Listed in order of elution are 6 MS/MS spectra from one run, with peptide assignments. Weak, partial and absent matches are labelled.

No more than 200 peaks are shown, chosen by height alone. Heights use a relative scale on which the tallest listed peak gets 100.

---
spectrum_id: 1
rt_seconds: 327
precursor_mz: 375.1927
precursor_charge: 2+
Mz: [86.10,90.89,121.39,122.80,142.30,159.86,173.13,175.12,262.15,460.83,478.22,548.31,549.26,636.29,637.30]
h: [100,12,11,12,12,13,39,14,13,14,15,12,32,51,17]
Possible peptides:
  ISASESR, probability 90%
  ISDTASR, probability 5%
The evidence is split between these peptides.
Modifications: none
Theoretical neutral mass: 748.3715 Da
Species: Arabidopsis thaliana
Precursor neutral mass: 748.371 Da
Order not shown by the fragments: A3-E5
Peak identities, assuming the first:
- y_1, 175.12
- y_2, 262.15
- y_5, 549.26
- y_6, 636.29
- a_2, 173.13
- Imm-L/I, 86.10
- y_6 isotope, 637.30

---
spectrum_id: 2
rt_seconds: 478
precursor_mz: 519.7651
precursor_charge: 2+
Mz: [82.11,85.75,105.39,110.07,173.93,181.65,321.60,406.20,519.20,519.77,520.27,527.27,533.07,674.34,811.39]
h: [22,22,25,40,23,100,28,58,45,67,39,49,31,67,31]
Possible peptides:
  AGVHFGHGTR, probability 90%
Modifications: none
Theoretical neutral mass: 1037.5155 Da
Precursor neutral mass: 1037.516 Da
Order not shown by the fragments: A1-V3, G6-R10
Peak identities:
- y_5, 527.27
- y_6, 674.34
- y_7, 811.39
- y_7 2+, 406.20
- p 2+, 519.77
- Imm-H, 110.07
- p 2+ isotope, 520.27

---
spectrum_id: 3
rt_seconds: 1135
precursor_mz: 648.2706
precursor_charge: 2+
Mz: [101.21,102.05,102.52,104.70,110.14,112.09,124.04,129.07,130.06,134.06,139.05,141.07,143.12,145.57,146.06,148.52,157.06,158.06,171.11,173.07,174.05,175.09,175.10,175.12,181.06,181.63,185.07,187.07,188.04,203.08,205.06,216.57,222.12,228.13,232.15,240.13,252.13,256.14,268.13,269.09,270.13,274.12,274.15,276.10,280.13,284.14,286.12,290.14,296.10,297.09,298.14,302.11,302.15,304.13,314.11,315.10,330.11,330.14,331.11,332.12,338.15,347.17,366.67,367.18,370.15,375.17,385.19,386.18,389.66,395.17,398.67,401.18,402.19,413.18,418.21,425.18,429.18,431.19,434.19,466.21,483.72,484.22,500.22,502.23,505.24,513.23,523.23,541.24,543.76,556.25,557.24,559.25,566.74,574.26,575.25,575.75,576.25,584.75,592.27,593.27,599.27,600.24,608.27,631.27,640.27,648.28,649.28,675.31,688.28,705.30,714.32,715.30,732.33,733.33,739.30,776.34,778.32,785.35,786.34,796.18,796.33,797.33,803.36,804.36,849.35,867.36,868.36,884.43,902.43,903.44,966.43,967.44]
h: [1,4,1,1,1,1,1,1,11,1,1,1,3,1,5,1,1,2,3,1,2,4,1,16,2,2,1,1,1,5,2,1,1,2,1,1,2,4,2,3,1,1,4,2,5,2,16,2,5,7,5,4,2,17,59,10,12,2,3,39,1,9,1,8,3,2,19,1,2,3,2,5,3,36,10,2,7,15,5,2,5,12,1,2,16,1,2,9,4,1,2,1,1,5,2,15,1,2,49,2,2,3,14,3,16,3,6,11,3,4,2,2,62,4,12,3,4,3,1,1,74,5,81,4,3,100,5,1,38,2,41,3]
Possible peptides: no reliable match
Precursor neutral mass: 1294.527 Da

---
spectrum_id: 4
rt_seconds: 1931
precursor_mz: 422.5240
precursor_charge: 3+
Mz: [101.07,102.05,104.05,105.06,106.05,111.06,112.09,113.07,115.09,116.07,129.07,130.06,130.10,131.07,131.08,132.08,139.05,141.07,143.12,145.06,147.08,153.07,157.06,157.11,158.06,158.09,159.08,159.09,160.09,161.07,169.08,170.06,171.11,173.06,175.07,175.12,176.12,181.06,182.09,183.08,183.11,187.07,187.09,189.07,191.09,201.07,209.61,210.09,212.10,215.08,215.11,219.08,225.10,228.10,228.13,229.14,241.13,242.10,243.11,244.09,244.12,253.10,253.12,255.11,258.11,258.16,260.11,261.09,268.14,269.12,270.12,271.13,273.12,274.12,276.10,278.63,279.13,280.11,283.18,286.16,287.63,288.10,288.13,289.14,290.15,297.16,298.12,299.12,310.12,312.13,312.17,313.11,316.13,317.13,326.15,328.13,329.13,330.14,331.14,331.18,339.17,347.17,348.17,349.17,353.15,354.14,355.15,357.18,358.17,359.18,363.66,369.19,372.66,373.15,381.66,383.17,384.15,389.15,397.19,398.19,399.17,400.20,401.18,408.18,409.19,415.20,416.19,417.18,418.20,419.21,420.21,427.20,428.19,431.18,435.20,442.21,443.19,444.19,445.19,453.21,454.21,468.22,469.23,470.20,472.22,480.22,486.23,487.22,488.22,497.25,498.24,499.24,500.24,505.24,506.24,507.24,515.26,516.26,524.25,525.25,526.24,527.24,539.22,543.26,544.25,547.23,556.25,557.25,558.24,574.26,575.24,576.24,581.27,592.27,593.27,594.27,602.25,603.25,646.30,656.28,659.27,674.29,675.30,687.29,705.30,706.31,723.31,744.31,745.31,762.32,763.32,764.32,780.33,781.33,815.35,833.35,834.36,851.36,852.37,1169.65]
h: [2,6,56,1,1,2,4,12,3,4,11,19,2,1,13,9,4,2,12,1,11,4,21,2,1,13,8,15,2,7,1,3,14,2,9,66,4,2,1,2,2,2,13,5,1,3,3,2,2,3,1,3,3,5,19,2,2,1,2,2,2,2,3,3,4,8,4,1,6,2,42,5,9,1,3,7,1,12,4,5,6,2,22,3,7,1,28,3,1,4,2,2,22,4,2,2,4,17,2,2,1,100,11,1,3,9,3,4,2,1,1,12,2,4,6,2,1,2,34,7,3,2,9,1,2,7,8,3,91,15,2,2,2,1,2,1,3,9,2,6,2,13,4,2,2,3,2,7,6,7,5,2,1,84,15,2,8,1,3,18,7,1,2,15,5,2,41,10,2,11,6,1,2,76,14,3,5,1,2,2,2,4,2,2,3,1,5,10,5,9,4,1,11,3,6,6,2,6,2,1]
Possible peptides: unknown
Precursor neutral mass: 1264.550 Da

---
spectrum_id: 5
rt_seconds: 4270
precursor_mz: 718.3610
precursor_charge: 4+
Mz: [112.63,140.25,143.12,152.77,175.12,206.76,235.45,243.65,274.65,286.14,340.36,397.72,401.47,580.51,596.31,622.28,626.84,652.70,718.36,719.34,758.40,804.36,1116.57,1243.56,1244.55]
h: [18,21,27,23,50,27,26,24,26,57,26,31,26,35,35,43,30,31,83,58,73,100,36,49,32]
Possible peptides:
  GLDIPHVAHVVNFDLPNDIDDYVHR, probability 60%
Precursor neutral mass: 2869.415 Da
Peak identities:
- y_1, 175.12
- y_6, 804.36
- y_10, 1243.56
- y_10 2+, 622.28
- b_3, 286.14
- b_12 2+, 626.84
- a_2, 143.12
- p 4+, 718.36

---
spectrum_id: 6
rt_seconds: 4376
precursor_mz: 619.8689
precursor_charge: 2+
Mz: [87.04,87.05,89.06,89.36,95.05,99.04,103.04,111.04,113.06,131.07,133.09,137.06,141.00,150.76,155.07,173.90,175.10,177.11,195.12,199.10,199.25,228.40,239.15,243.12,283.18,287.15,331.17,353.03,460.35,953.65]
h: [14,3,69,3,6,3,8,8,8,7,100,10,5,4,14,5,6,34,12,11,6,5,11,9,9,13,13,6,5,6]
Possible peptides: unknown
Precursor neutral mass: 1237.723 Da

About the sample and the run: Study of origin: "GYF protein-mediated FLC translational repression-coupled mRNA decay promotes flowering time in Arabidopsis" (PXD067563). The biological material was derived from Arabidopsis thaliana. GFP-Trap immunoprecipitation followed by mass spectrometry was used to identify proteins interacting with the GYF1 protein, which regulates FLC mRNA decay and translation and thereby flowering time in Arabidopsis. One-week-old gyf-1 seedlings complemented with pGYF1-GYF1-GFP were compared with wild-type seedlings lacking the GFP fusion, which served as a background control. Sample details: material: seedlings; time: 1 week old; genotype: wild type; treatment: GFP-Trap pull-down; extract: GFP-Trap immunoprecipitate, on-bead digest. enzyme=trypsin. Fragmentation was carried out by HCD, with Orbitrap Eclipse as the instrument.